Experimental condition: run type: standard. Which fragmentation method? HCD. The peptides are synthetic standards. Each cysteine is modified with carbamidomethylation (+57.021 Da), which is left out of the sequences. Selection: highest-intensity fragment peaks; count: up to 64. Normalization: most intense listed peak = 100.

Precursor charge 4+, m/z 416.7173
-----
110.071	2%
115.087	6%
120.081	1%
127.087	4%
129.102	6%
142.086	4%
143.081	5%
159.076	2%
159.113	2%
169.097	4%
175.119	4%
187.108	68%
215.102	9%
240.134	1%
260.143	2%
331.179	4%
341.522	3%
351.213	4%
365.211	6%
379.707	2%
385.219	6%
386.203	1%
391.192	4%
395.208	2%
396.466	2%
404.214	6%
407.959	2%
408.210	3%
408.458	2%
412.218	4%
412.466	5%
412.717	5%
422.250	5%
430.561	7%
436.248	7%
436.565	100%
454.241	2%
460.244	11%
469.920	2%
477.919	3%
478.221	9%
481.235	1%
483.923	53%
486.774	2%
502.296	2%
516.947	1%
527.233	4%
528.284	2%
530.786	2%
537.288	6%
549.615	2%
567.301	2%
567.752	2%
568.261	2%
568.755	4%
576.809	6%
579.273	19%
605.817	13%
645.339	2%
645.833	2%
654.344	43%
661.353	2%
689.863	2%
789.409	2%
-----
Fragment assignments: 175.119 y1+ +R, 391.192 y3+ +SE, 478.221 y4+ +S, 579.273 y5+ +T, 789.409 y7+ +PL, 395.208 y7++, 537.288 y9++ +RQ, 605.817 y10++ +H, 404.214 y10+++, 654.344 y11++ +P, 436.565 y11+++, 689.863 y12++ +A, 460.244 y12+++, 483.923 y13+++ +A, 516.947 y14+++ +V, 215.102 b2+ +DV, 454.241 b13+++, 386.203 y7-H2O++, 528.284 y9-H2O++, 645.339 y11-H2O++, 645.833 y11-NH3++, 187.108 a2+, 412.218 precursor-H2O++++, 115.087 internal-AA-CO, 143.081 internal-AA, 169.097 internal-AP, 240.134 internal-AAP, 110.071 imm. H, 412.466 precursor-H2O++++ iso1, 412.717 precursor-H2O++++ iso2
Rank 1: DVAAPHRQPLTSSER (prob. 99%)
PTMs: none
Molecular formula: C69H114N24O24
Error: -2.2 ppm
Backbone bonds with an ion: 12 of 14
Precursor neutral mass: 1662.840 Da
Order taken from the database: R7-Q8, P9-L10